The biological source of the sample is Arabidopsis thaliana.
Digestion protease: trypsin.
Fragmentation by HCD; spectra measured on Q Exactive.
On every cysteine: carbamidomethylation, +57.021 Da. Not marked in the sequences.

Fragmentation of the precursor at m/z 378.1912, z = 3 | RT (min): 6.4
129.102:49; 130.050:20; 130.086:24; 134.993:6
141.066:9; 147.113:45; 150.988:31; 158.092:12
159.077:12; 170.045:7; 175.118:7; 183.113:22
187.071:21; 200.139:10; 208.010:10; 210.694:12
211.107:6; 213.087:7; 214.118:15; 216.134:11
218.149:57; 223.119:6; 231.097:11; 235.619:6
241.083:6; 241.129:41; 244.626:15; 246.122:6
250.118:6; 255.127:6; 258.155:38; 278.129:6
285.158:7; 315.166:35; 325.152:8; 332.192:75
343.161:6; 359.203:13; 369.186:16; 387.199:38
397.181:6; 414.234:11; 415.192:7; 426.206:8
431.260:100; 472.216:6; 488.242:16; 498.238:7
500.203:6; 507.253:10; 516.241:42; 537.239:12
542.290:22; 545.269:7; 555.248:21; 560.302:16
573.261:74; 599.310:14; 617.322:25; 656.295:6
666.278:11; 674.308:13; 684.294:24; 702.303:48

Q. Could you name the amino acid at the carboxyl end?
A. Lysine, symbol K.

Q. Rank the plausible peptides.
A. TREEGEVNAK
Certainty: 0.99

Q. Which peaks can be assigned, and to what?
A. y1+ = 147.113, y2+ = 218.149, y3+ = 332.192, y4+ = 431.260, y4++ = 216.134, y5+ = 560.302, y6+ = 617.322, b2+ = 258.155, b3+ = 387.199, b4+ = 516.241, b5+ = 573.261, b6+ = 702.303, y1-H2O+ = 129.102, y1-NH3+ = 130.086, y2-H2O+ = 200.139, y3-NH3+ = 315.166, y4-NH3+ = 414.234, y5-H2O+ = 542.290, y6-H2O+ = 599.310, y9-H2O++ = 507.253, b2-NH3+ = 241.129, b3-H2O+ = 369.186, b5-H2O+ = 555.248, b5-H2O++ = 278.129, b6-H2O+ = 684.294, a3+ = 359.203, a4+ = 488.242, a5+ = 545.269, a6+ = 674.308, int. EG-CO = 159.077, int. EG = 187.071, int. VN = 214.118, int. VNA = 285.158, int. EVN-H2O = 325.152, int. EVN = 343.161, int. REE-H2O = 397.181, int. REE = 415.192, int. REEG = 472.216

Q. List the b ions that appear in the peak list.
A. b2, b3, b4, b5 and b6.

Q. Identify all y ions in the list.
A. y1, y2, y3, y4, y5 and y6.